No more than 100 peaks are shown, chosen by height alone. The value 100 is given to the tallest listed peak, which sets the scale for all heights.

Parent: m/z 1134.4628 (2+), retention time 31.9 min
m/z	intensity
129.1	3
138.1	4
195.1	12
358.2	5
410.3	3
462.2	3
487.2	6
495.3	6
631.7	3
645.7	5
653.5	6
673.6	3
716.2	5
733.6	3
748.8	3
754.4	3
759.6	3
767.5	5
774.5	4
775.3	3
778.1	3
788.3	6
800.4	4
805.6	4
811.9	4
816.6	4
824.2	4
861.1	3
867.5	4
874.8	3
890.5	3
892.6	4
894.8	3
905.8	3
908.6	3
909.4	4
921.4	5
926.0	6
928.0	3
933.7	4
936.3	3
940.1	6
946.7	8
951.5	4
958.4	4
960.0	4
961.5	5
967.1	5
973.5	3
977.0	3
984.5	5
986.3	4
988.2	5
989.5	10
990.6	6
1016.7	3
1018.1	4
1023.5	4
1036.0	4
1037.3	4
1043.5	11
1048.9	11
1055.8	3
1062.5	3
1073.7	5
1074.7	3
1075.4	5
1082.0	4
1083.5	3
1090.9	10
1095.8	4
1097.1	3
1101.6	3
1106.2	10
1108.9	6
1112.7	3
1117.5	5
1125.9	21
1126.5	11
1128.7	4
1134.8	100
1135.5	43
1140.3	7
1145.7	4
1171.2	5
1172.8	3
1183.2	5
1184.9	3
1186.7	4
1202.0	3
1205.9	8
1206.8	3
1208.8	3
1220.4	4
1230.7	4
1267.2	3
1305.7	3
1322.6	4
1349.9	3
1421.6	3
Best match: GHYESGSGQTSGFGQHESGSGQS
Estimated confidence: high
Lower-ranked matches: none
PTMs: none
Formula: C91H130N30O39
Precursor error: -0.0 ppm
Cleavages seen: 7 of 22
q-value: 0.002
Protein: Hornerin (HRNR, Q86YZ3)
Protein's organism: Homo sapiens
Cleavage: one end was not made by the enzyme
Matched peaks: 788.3: y8, 973.5: y10 +GQ, 1106.2: y22^2+, 195.1: b2 +GH, 358.2: b3 +Y, 487.2: b4 +E, 989.5: b20^2+, 986.3: b10-18

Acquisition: Sample from Homo sapiens. Experimental condition: material: neuron-derived exosomes from blood plasma; clinical group: Parkinson disease; extract: L1CAM immunocapture, S-trap tryptic digest. Proteins were cut into peptides with trypsin. For these measurements the instrument was Orbitrap Fusion and fragmentation was done by HCD. Expect fragment mass errors of up to 0.5 m/z.